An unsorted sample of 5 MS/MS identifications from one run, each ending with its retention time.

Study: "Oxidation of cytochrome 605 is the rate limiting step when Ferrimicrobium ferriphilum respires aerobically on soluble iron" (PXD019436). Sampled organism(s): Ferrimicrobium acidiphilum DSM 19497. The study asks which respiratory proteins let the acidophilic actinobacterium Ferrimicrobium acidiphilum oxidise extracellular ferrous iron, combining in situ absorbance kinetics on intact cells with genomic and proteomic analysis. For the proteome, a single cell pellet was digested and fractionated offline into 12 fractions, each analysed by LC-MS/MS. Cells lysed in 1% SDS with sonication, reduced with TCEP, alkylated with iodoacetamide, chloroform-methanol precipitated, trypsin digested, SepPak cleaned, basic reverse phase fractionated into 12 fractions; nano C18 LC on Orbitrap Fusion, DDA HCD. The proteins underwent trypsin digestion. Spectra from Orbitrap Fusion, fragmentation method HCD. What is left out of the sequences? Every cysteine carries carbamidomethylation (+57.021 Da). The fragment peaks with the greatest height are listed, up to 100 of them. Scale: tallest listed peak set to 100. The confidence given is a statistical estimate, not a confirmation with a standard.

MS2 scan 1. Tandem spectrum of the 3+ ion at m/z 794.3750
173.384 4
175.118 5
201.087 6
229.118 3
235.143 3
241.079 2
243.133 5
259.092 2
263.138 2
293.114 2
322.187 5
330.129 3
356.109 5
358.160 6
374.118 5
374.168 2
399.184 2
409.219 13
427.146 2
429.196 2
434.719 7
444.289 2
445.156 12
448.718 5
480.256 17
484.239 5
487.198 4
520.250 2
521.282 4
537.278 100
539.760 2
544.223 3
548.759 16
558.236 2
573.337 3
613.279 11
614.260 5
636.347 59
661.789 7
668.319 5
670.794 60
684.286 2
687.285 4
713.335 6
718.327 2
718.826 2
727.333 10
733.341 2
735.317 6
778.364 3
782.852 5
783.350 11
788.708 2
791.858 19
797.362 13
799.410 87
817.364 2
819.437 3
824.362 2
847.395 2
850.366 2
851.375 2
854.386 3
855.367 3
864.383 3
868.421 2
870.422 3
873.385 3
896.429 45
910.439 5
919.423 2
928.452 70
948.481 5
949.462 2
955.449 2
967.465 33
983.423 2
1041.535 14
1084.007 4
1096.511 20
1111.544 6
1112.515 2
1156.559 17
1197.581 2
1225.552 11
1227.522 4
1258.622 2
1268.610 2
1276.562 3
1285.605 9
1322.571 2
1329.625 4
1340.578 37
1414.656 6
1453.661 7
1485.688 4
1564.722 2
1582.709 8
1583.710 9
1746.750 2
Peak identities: 175.118: y1, 201.087: internal AE, 229.118: internal EV, 235.143: internal YV-CO, 243.133: internal LE, 259.092: internal EE, 263.138: internal YV, 293.114: internal EY, 322.187: y2, 330.129: internal AEE, 356.109: internal EED-H2O, 358.160: internal EDL, 374.118: internal EED, 399.184: b7++, 409.219: y3, 429.196: internal EVAE, 445.156: internal AEED, 448.718: b8++, 480.256: y4, 484.239: b9++, 520.250: y5-NH3, 521.282: b5, 537.278: y5, 548.759: b10++, 613.279: b11++, 636.347: y6, 661.789: b12-H2O++, 668.319: b6, 670.794: b12++, 718.327: b13-H2O++, 718.826: b13-NH3++, 727.333: b13++, 782.852: b14-H2O++, 783.350: b14-NH3++, 791.858: b14++, 797.362: b7, 799.410: y7, 864.383: b15-H2O++, 873.385: b15++, 896.429: b8, 910.439: y8-H2O, 928.452: y8, 949.462: b9-H2O, 967.465: b9, 1041.535: y9, 1096.511: b10, 1156.559: y10, 1225.552: b11, 1285.605: y11, 1322.571: b12-H2O, 1340.578: b12, 1414.656: y12, 1453.661: b13, 1485.688: y13, 1582.709: b14, 1583.710: b14 isotope
Peptide: IAAHQM[+15.9949]EVAEEDLEYVGASFR
Assignment confidence: 0.99
Probable co-eluting peptide: TNPNTDPQGQAFYEM[+15.9949]VELGVR/3 at m/z 794.71, with 444.289: y4, 573.337: y5, 819.437: y7, 948.481: y8, 1111.544: y9
Retention time: 34.9 min

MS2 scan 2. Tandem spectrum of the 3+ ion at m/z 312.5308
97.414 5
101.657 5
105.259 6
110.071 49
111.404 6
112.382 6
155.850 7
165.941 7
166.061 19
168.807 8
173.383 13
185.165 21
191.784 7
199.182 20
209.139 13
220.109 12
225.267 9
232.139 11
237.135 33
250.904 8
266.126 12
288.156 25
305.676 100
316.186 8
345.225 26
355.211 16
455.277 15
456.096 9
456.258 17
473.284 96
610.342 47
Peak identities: 110.071: imm(H), 199.182: a2, 209.139: internal VH-CO, 232.139: y2, 237.135: internal VH, 266.126: internal HQ, 305.676: y5++, 345.225: y3, 355.211: y6++, 455.277: y4-H2O, 456.258: y4-NH3, 473.284: y4, 610.342: y5
Peptide: LIVHQLGR
Assignment confidence: 0.99
Retention time: 20.6 min

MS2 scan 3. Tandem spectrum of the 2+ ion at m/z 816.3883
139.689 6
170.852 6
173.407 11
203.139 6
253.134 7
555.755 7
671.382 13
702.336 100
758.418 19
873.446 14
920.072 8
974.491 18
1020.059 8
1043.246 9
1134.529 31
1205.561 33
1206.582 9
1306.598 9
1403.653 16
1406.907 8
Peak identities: 671.382: y7, 702.336: y14++, 758.418: y8, 873.446: y9, 974.491: y10, 1134.529: y11, 1205.561: y12, 1306.598: y13, 1403.653: y14
Peptide: VEPTACTDSPATGLGR
Assignment confidence: 0.99
Retention time: 24.7 min

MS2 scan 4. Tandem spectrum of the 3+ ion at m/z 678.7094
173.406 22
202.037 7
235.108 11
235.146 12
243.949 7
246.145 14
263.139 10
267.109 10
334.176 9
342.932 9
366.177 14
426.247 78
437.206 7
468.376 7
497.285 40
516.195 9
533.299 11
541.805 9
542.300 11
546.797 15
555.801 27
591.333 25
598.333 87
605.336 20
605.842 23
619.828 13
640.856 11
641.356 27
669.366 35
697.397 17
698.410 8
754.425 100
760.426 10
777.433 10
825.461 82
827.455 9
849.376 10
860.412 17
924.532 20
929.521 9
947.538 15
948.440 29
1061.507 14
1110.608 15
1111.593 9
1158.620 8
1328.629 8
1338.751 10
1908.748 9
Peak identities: 235.108: internal AY, 235.146: internal YV-CO, 263.139: internal YV, 267.109: b2, 334.176: internal VAY, 366.177: b3, 426.247: y4, 497.285: y5, 546.797: b10-H2O++, 555.801: b10++, 598.333: y6, 605.336: b11++, 605.842: b11++ isotope, 640.856: b12++, 669.366: b13++, 697.397: y7, 754.425: y8, 760.426: b15-H2O++, 777.433: b7, 825.461: y9, 924.532: y10, 929.521: b9-H2O, 947.538: b9, 1110.608: b10, 1158.620: y12, 1338.751: y14-H2O
Peptide: EHVSKPVVAYVAGVTAPPGR
Assignment confidence: 0.99
Retention time: 28.7 min

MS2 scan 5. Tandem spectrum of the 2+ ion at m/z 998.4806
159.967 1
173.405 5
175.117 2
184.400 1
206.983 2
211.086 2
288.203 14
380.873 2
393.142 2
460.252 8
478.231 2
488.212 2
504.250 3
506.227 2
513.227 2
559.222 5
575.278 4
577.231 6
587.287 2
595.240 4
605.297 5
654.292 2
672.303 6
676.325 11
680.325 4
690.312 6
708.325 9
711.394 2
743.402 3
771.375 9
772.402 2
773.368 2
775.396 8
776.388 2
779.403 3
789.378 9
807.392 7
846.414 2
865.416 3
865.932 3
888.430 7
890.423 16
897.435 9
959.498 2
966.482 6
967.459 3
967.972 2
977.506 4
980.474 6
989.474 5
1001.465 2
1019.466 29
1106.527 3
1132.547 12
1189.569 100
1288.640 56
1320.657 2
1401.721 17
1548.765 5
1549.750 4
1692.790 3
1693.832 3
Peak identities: 175.117: y1, 288.203: y2, 393.142: internal TGSM[+15.9949], 460.252: y4, 575.278: y5, 577.231: b6-H2O, 595.240: b6, 676.325: y6, 680.325: a7, 690.312: b7-H2O, 708.325: b7, 775.396: y7, 779.403: a8, 789.378: b8-H2O, 807.392: b8, 888.430: y17-H2O++, 890.423: y8, 897.435: y17++, 959.498: b10-H2O, 966.482: p-CH4SO++, 977.506: b10, 989.474: p-H2O++, 1001.465: y9-H2O, 1019.466: y9, 1132.547: y10, 1189.569: y11, 1288.640: y12, 1401.721: y13, 1548.765: y14
Peptide: TTTGSM[+15.9949]IVGLEDVTDGDIR
Assignment confidence: 0.99
Retention time: 34.4 min